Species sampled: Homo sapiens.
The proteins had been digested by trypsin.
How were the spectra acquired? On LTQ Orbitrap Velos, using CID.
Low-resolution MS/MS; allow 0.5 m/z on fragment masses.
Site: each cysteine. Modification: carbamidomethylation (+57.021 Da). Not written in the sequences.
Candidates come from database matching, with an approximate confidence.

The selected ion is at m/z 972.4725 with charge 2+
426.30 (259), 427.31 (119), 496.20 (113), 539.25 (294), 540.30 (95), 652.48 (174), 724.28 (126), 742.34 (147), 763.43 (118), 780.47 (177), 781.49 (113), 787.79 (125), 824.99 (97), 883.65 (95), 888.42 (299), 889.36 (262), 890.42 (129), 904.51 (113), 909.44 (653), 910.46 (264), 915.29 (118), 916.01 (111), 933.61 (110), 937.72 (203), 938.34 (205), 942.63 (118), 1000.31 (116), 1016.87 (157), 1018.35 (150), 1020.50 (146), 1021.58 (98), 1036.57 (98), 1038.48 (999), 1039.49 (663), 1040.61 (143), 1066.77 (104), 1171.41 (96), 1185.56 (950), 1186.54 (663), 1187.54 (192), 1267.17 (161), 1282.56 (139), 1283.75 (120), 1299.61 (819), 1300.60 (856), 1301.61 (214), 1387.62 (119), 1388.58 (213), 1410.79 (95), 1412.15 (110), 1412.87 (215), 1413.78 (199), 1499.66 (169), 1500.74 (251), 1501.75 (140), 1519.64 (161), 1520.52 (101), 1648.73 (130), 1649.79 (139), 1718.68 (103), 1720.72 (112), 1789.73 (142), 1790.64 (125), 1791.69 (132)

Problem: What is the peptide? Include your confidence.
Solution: EADESLNFEEQILEAAK[Label:13C(6)15N(2)]
Confidence: 0.99

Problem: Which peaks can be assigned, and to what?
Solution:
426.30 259 y4
427.31 119 ?
496.20 113 ?
539.25 294 y5
540.30 95 y5 isotope
652.48 174 y6
724.28 126 ?
742.34 147 ?
763.43 118 y7-NH3
780.47 177 y7
781.49 113 y7 isotope
787.79 125 ?
824.99 97 ?
883.65 95 ?
888.42 299 ?
889.36 262 ?
890.42 129 ?
904.51 113 ?
909.44 653 y8
910.46 264 y8 isotope
915.29 118 ?
916.01 111 ?
933.61 110 ?
937.72 203 ?
938.34 205 ?
942.63 118 ?
1000.31 116 ?
1016.87 157 ?
1018.35 150 b9-NH3
1020.50 146 y9-H2O
1021.58 98 y9-H2O isotope
1036.57 98 ?
1038.48 999 y9
1039.49 663 y9 isotope
1040.61 143 ?
1066.77 104 ?
1171.41 96 ?
1185.56 950 y10
1186.54 663 y10 isotope
1187.54 192 ?
1267.17 161 ?
1282.56 139 y11-NH3
1283.75 120 y11-NH3 isotope
1299.61 819 y11
1300.60 856 ?
1301.61 214 ?
1387.62 119 b12-H2O
1388.58 213 b12-NH3
1410.79 95 ?
1412.15 110 ?
1412.87 215 ?
1413.78 199 ?
1499.66 169 y13
1500.74 251 ?
1501.75 140 ?
1519.64 161 ?
1520.52 101 ?
1648.73 130 ?
1649.79 139 ?
1718.68 103 b15
1720.72 112 ?
1789.73 142 b16
1790.64 125 b16 isotope
1791.69 132 ?

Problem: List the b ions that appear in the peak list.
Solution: b15 and b16.